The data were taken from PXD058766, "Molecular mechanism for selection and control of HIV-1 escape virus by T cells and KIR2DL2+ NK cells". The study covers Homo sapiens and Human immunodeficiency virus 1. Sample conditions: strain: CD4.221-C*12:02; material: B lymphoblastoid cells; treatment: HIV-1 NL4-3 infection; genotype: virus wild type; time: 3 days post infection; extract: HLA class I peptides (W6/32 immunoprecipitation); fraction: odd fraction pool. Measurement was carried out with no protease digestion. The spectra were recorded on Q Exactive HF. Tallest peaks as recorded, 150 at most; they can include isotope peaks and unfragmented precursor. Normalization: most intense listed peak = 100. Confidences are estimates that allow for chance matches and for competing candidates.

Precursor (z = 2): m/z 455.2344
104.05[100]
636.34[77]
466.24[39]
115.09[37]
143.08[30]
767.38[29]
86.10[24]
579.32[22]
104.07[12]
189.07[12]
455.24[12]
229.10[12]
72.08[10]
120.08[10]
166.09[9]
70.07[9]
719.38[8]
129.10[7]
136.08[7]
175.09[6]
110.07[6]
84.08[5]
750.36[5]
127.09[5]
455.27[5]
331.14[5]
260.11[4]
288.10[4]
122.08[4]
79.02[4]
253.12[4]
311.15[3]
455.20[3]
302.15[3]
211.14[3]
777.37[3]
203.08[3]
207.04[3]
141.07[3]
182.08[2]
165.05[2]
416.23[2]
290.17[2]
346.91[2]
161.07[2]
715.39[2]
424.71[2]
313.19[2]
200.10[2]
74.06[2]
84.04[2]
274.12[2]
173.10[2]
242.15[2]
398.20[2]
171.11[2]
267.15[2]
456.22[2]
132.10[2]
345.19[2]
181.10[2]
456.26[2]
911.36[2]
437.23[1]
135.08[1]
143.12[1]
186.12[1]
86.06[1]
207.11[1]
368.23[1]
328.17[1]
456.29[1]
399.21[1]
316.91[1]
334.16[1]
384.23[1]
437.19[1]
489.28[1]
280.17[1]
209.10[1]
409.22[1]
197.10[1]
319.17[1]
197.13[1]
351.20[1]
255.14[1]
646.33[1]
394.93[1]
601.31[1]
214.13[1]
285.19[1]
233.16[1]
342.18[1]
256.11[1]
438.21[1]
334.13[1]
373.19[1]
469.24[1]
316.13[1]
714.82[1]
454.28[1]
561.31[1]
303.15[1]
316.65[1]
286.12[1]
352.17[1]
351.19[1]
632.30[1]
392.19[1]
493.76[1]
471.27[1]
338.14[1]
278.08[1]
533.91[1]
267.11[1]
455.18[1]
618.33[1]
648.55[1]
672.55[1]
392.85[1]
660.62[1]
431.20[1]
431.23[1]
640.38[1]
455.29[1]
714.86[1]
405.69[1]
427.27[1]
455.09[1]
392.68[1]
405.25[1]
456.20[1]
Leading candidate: AAMGLGRSF (prob. 0.99)
Mods: none | Formula: C39H64N12O11S | Precursor mass error: +0.5 ppm | Share of listed intensity explained: 67% | Bonds covered: 7 of 8 | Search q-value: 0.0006 | Source protein: Large ribosomal subunit protein bL19m (MRPL19, P49406) | Species: Homo sapiens
Peaks accounted for: {"86.10": "imm(L/I)", "104.05": "imm(M)", "115.09": "a2", "120.08": "imm(F)", "143.08": "b2", "143.12": "internal GL-CO", "161.07": "internal MG-CO", "166.09": "y1", "171.11": "internal GL", "175.09": "internal AM-CO", "189.07": "internal MG", "203.08": "internal AM", "214.13": "internal GR", "253.12": "y2", "256.11": "b3-H2O", "260.11": "internal AMG", "274.12": "b3", "290.17": "y5^2", "302.15": "internal MGL", "303.15": "a4", "331.14": "b4", "373.19": "internal AMGL", "384.23": "internal GLGR", "392.19": "y3-NH3", "409.22": "y3", "466.24": "y4", "561.31": "y5-H2O", "579.32": "y5", "618.33": "y6-H2O", "636.34": "y6", "750.36": "y7-NH3", "767.38": "y7"}